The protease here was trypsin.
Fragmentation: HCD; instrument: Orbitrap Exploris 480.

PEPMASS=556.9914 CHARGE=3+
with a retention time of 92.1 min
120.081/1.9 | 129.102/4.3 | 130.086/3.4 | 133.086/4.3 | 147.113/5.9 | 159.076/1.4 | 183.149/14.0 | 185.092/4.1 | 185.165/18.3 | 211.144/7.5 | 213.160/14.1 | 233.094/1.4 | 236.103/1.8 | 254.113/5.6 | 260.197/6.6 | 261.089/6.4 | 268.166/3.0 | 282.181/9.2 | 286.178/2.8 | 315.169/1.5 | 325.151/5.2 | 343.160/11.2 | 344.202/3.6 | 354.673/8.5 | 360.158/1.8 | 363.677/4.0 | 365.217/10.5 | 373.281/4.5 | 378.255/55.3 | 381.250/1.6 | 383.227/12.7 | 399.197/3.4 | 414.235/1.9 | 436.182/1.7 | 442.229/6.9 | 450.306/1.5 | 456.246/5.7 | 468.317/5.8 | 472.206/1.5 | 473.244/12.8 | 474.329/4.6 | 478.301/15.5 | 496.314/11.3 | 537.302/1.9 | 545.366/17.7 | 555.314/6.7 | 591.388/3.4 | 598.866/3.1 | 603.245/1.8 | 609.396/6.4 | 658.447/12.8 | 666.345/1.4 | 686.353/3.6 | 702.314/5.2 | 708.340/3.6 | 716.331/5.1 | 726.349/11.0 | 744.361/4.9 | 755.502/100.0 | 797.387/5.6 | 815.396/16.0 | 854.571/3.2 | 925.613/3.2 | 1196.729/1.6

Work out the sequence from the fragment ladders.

For precursor m/z 556.9914 and charge 3+: neutral mass 1667.952 Da.

Take water plus a proton (19.018) as the start and read the y series from the C-terminus:
y1 147.113: +128.095 = K
y2 260.197: +113.084 = L/I
y3 373.281: +113.084 = L/I
y4 474.329: +101.048 = T
y5 545.366: +71.037 = A
y6 658.447: +113.081 = L/I
y7 755.502: +97.055 = P
y8 854.571: +99.069 = V
y9 925.613: +71.042 = A
y 1196.729: +271.116 = possibly D + R (order not shown)
Remainder from the last y ion to MH+: 472.23 = a stretch of undetermined residues

Series: b; read from: N-terminus; start: a proton (1.007):
b2 213.160: +212.153 = possibly L/I + V (order not shown)
b3 344.202: +131.042 = M
b4 473.244: +129.042 = E
b 744.361: +271.117 = possibly D + R (order not shown)
b 815.396: +71.035 = A

Putting the steps together: <212.153>ME<271.117>AVPLATLLK. This is not a full sequence. Leu and Ile weigh the same, so both are written L.

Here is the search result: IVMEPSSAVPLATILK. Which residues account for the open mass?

212.153: IV, 212.152 by calculation
271.117: PSS, 271.117 by calculation
Peptide mass: 1667.953 Da (calculated).

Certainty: 0.99
Fragment annotation:
147.11 → y1+ +K
260.20 → y2+ +L
373.28 → y3+ +I
474.33 → y4+ +T
545.37 → y5+ +A
658.45 → y6+ +L
755.50 → y7+ +P
378.26 → y7++
854.57 → y8+ +V
925.61 → y9+ +A
1196.73 → y12+ +PSS
598.87 → y12++
213.16 → b2+ +IV
344.20 → b3+ +M
473.24 → b4+ +E
744.36 → b7+ +PSS
815.40 → b8+ +A
129.10 → y1-H2O+
130.09 → y1-NH3+
726.35 → b7-H2O+
797.39 → b8-H2O+
185.17 → a2+
159.08 → internal SA
183.15 → internal PL-CO
185.09 → internal PS
211.14 → internal PL
233.09 → internal ME-CO
261.09 → internal ME
268.17 → internal AVP
282.18 → internal PLA
286.18 → internal LAT
343.16 → internal PSSA
360.16 → internal VME
381.25 → internal AVPL
383.23 → internal PLAT
442.23 → internal PSSAV
496.31 → internal PLATI
609.40 → internal PLATIL